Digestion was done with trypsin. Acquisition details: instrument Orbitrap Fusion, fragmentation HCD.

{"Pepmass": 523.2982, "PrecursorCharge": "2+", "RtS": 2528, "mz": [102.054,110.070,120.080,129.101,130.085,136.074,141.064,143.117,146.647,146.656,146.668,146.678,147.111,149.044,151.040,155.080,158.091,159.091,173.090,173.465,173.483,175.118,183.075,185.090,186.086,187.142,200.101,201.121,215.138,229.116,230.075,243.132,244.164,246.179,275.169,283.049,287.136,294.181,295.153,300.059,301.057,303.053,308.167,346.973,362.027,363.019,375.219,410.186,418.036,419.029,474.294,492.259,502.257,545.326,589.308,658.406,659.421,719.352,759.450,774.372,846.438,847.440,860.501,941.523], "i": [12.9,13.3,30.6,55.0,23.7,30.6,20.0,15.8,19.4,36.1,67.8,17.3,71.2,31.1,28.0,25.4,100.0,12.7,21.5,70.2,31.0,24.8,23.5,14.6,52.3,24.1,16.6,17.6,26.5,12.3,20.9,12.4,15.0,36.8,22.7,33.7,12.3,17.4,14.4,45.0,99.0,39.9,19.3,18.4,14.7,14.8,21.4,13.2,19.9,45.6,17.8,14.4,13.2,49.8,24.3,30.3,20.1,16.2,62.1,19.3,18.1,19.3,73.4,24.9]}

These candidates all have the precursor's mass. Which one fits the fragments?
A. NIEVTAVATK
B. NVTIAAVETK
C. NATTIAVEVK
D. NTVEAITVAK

C, that is, NATTIAVEVK. Matched b and y ion counts: 1 for A, 1 for B, 10 for C and 1 for D.

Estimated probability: 99%
Marked peaks:
- immonium E, 102.054
- y1-H2O, 129.101
- y1-NH3, 130.085
- y1, 147.111
- a2, 158.091
- b2, 186.086
- y2, 246.179
- b3, 287.136
- y3, 375.219
- y4, 474.294
- y5, 545.326
- y6, 658.406
- y7, 759.450
- y8, 860.501